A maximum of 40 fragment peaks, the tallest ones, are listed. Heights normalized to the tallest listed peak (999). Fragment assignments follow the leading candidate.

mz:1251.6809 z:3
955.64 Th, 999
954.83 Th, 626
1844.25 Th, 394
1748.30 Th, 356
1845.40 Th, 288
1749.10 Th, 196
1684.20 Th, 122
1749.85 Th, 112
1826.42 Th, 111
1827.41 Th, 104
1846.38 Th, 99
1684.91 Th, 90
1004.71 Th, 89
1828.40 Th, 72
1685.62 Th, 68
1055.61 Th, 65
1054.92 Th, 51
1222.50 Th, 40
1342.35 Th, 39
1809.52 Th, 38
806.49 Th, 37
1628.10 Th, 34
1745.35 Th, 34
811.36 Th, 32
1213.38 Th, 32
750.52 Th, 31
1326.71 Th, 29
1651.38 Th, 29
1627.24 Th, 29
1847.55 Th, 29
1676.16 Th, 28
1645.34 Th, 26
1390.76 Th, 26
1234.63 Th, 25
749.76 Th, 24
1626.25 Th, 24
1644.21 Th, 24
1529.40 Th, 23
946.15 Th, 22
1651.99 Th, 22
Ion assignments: 806.49 y15(2+); 954.83 y18(2+); 1004.71 y19(2+); 1326.71 y26(2+); 1390.76 y27(2+); 1529.40 y29(2+); 1628.10 b31(2+); 1684.20 b32(2+); 1748.30 b33(2+); 946.15 y18-H2O(2+)
Candidate sequences:
1. ALVAVLENYQNADGSVTVPTVLRPYLGGQEVLKPAA (highly likely, 90%)
PTMs: none
Calculated monoisotopic mass: 3752.0149 Da
Mass error: +1.6 ppm
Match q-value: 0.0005
Measured neutral mass: 3752.021 Da
Order not shown by the fragments: A1-E7, N8-Y9, N11-T17, P19-V21, L22-V31, P34-A36

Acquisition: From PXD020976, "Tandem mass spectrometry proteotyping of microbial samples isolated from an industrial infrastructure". Cell pellets lysed in LDS buffer with bead-beating, short SDS-PAGE migration, in-gel trypsin digestion, nanoLC C18 gradient, LTQ-Orbitrap XL MS/MS. The sample was digested using trypsin. MS2 resolution: low (0.5 m/z tolerance).